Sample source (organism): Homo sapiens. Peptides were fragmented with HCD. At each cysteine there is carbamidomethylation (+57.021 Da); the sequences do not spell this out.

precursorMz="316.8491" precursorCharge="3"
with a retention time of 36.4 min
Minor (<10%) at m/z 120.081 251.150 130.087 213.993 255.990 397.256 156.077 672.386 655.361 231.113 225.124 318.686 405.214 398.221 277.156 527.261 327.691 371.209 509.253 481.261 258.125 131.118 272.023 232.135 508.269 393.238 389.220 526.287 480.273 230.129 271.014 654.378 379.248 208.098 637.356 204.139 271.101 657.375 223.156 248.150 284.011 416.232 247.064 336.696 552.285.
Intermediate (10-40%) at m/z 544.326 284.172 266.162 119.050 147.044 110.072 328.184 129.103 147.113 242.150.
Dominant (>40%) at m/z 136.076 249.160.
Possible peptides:
* YIQFLHK (0.99)
Mods: none
Monoisotopic mass: 947.5229 Da
Share of listed intensity explained: 70%
Bonds covered: 6 of 6
Residues whose order the peaks leave open: none
What each peak is: {"147.113": "y1 +K", "284.172": "y2 +H", "397.256": "y3 +L", "544.326": "y4 +F", "672.386": "y5 +Q", "336.696": "y5^2", "393.238": "y6^2 +I", "277.156": "b2 +YI", "405.214": "b3 +Q", "552.285": "b4 +F", "129.103": "y1-H2O", "130.087": "y1-NH3", "266.162": "y2-H2O", "379.248": "y3-H2O", "655.361": "y5-NH3", "328.184": "y5-NH3^2", "249.160": "a2", "223.156": "int LH-CO", "242.150": "int IQ", "251.150": "int LH", "389.220": "int IQF", "398.221": "int FLH", "110.072": "imm H", "120.081": "imm F", "136.076": "imm Y"}